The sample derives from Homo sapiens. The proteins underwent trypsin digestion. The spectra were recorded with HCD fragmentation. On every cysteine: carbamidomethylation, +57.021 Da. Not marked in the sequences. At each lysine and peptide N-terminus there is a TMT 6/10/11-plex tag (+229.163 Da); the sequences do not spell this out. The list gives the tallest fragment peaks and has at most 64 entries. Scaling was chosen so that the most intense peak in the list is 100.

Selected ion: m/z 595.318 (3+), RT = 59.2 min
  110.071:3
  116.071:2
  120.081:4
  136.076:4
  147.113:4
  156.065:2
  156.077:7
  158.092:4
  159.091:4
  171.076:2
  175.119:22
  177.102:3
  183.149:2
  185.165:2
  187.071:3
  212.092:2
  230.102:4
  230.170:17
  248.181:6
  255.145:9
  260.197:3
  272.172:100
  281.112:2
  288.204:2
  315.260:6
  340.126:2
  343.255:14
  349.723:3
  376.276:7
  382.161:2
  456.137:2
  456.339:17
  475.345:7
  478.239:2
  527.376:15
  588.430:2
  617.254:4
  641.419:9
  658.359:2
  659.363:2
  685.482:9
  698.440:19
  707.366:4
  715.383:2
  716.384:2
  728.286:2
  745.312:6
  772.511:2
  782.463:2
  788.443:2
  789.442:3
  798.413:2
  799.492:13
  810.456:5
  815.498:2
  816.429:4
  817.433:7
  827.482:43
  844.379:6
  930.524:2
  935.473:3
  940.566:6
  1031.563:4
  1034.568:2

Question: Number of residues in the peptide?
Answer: Peptide length = 14 residues.

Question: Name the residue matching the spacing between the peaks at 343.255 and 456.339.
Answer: The residue matching the gap of 113.084 is leucine or isoleucine (L/I), residue mass 113.084.

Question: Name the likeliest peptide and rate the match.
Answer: ILANGEIVQDDDPR
Confidence: 99%
Close rivals: -

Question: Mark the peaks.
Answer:
- 175.12: y1
- 272.17: y2
- 617.25: y5
- 745.31: y6
- 844.38: y7
- 343.26: b1
- 456.34: b2
- 527.38: b3
- 641.42: b4
- 698.44: b5
- 827.48: b6
- 940.57: b7
- 158.09: y1-NH3
- 255.15: y2-NH3
- 728.29: y6-NH3
- 810.46: b6-NH3
- 315.26: a1
- 799.49: a6
- 187.07: int GE
- 230.17: cleaved tag

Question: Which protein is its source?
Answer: Protein FAM241B (FAM241B, Q96D05), residues 4 to 17.

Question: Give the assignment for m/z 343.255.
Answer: The peak at m/z 343.255 belongs to b1, i.e. the first residue (I), charge 1+.